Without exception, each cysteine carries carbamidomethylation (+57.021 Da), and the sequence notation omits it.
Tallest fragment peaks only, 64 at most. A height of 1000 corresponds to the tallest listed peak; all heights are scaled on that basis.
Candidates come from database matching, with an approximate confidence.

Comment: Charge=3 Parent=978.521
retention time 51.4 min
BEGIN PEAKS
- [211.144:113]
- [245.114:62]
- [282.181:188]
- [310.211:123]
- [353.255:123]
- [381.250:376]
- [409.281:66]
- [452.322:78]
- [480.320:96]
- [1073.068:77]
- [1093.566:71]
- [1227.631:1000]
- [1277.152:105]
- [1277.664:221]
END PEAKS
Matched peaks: y22(2+) 1227.631; b4 381.250; y23(2+)+i 1277.664; b3 282.181; PLV internal 310.211; a4 353.255; PL internal 211.144; y23(2+) 1277.152; b5 480.320; a5 452.322; y19(2+) 1073.068; y9 1093.566; PLVV internal 409.281; y2 245.114
Rank 1: APLVVPPDYALRPPAPGEPRPQELQPE, possible, 60%
Observed mass: 2932.541 Da

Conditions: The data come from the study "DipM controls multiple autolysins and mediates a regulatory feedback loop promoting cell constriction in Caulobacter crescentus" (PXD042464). Sample: Caulobacter vibrioides. Experimental condition: strain: NA1000 derivative; material: cells; extract: anti-FLAG co-immunoprecipitation after formaldehyde crosslinking. Enzyme: trypsin. Spectra from Q Exactive Plus, fragmentation method HCD.